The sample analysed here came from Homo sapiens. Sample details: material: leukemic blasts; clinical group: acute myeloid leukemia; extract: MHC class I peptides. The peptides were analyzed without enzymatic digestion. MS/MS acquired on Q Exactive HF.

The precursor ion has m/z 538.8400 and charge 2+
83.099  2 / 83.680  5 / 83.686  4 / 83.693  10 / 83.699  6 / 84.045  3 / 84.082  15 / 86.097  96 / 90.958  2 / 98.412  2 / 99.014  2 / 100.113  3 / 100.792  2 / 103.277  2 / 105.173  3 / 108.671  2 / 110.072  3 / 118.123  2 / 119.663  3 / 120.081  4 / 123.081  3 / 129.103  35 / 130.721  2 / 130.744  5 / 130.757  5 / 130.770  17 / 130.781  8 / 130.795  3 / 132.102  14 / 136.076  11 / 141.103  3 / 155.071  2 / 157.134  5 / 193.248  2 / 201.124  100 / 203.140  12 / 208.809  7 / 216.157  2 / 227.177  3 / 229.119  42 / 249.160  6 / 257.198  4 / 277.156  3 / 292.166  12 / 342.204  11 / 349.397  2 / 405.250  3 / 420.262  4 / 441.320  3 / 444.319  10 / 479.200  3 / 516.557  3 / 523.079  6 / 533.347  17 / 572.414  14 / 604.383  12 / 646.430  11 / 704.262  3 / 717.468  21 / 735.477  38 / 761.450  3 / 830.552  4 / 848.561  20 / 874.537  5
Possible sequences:
#1 DIIYKKIAL - near certain, 99%
Modifications: none | Calculated monoisotopic mass: 1075.6641 Da | Precursor mass error: +1.2 ppm | Matched intensity: 66% | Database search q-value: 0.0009 | Protein: Nipped-B-like protein (NIPBL, Q6KC79) | Location: 2770-2778 | Residues the ladder does not order: D1-I2
Annotation:
84.082,immonium K-NH3
86.097,immonium L/I
132.102,y1
136.076,immonium Y
201.124,a2
203.140,y2
227.177,int. II
229.119,b2
249.160,int. IY-CO
257.198,int. KK
277.156,int. IY
292.166,int. YK
342.204,b3
405.250,int. IYK
420.262,int. YKK
441.320,int. KKIA
444.319,y4
533.347,int. IYKK
572.414,y5
735.477,y6
761.450,b6
848.561,y7
874.537,b7